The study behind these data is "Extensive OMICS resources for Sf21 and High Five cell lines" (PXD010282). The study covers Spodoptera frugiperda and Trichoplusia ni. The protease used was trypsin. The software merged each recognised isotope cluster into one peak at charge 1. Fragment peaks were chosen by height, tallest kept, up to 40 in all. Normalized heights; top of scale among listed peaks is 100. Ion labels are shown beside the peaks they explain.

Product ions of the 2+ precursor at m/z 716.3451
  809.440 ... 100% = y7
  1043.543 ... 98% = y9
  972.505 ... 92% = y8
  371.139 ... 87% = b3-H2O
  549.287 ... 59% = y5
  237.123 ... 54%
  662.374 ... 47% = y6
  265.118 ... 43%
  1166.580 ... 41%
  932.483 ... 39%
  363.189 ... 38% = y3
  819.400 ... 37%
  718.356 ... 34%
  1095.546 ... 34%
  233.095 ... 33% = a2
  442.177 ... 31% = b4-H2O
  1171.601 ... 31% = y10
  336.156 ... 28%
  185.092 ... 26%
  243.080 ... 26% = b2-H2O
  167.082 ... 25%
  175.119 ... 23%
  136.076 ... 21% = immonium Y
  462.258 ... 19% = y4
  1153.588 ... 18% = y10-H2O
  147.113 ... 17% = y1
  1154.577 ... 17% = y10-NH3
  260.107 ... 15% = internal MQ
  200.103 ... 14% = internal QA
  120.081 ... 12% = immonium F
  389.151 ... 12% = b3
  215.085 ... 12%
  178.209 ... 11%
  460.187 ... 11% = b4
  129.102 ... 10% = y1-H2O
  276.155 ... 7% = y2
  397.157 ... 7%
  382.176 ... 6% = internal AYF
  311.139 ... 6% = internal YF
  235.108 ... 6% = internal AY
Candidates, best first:
  EMQAYFLSVSEK - high, 99%
Mods: none
Chemical formula: C64H98N14O21S
Explained intensity: 67%
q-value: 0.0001
Order not shown by the fragments: E1-M2